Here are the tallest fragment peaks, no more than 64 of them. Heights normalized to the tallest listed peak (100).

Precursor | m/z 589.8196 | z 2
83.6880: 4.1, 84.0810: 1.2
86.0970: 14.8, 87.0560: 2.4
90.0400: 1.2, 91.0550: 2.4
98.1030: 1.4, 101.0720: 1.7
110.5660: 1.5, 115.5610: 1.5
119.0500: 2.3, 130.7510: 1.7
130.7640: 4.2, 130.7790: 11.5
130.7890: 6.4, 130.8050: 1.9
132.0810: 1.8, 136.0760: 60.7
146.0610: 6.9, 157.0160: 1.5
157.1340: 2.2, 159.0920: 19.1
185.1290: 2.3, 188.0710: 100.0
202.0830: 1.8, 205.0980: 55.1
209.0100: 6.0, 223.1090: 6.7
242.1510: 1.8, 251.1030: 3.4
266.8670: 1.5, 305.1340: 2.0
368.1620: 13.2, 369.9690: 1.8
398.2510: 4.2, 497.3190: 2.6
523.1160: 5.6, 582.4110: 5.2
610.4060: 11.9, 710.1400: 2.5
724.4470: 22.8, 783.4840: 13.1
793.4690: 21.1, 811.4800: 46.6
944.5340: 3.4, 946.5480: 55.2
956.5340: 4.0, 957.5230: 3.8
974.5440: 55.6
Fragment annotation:
205.0980: y1
368.1620: y2
242.1510: b3
398.2510: b4
497.3190: b5
610.4060: b6
724.4470: b7
811.4800: b8
974.5440: b9
793.4690: b8-18
956.5340: b9-18
957.5230: b9-17
101.0720: a2
582.4110: a6
783.4840: a8
946.5480: a9
157.1340: internal AL-28
185.1290: internal AL
202.0830: internal NS
223.1090: internal SY-28
251.1030: internal SY
86.0970: L/I immonium
87.0560: N immonium
136.0760: Y immonium
159.0920: W immonium
Suggested sequence: GALRVLNSYW - 99%
Mods: none | Calculated mass: 1177.6244 Da | Share of listed intensity explained: 71% | Bond coverage: 7 of 9 | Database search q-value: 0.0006 | Protein match: Large ribosomal subunit protein eL15 (RPL15, P61313) | Location: 111-120 | Species: Homo sapiens

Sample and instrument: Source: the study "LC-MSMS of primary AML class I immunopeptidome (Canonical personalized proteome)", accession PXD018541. Sampled organism(s): Homo sapiens. Sample conditions: material: leukemic blasts; clinical group: acute myeloid leukemia; extract: MHC class I peptides. The peptides under study were measured in the absence of a protease digestion step. Data acquired on Q Exactive HF.